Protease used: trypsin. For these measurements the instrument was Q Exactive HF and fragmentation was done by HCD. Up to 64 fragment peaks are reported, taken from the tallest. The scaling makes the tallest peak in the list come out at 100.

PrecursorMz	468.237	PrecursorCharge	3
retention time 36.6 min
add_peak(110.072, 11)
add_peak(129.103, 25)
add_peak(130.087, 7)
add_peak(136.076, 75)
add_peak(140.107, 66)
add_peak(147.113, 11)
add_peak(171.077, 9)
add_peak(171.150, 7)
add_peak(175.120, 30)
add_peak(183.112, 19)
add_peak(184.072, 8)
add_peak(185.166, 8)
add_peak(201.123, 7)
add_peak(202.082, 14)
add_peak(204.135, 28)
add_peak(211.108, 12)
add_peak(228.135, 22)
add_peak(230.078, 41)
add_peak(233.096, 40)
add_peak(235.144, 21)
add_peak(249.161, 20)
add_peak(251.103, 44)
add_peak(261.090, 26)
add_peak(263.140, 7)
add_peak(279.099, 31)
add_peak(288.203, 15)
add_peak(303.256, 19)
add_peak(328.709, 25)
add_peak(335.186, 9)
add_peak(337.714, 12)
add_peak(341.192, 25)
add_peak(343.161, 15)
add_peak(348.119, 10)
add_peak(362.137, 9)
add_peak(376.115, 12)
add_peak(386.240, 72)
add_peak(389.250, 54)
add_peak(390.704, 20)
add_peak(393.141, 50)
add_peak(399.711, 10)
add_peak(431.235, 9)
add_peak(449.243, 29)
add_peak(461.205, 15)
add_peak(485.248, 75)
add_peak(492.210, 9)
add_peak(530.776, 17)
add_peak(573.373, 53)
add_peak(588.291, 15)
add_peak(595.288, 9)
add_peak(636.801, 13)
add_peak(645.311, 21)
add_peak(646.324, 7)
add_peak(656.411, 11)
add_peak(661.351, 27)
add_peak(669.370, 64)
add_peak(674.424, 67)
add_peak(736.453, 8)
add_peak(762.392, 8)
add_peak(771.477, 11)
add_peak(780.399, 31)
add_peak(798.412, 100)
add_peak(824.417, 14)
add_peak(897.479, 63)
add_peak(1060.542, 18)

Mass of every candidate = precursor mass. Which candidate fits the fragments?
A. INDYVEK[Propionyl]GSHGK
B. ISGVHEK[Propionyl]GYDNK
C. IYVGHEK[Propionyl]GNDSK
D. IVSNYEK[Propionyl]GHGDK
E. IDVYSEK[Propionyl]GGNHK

Option A, INDYVEK[Propionyl]GSHGK. Matched b and y ion counts: 16 for A, 5 for B, 2 for C, 2 for D and 2 for E.

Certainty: 90%
What each peak is: 110.07: H immonium | 129.10: y1-H2O | 130.09: y1-NH3 | 136.08: Y immonium | 147.11: y1 | 202.08: ND-CO internal | 204.14: y2 | 211.11: b2-NH3 | 228.14: b2 | 230.08: ND internal | 235.14: YV-CO internal | 251.10: DY-CO internal | 263.14: YV internal | 279.10: DY internal | 335.19: y6++ | 341.19: y3 | 343.16: b3 | 390.70: y7-H2O++ | 393.14: NDY internal | 399.71: y7++ | 449.24: y8++ | 485.25: y5 | 492.21: NDYV internal | 530.78: y9++ | 588.29: y10++ | 636.80: y11-NH3++ | 645.31: y11++ | 669.37: y6 | 780.40: y7-H2O | 798.41: y7 | 897.48: y8 | 1060.54: y9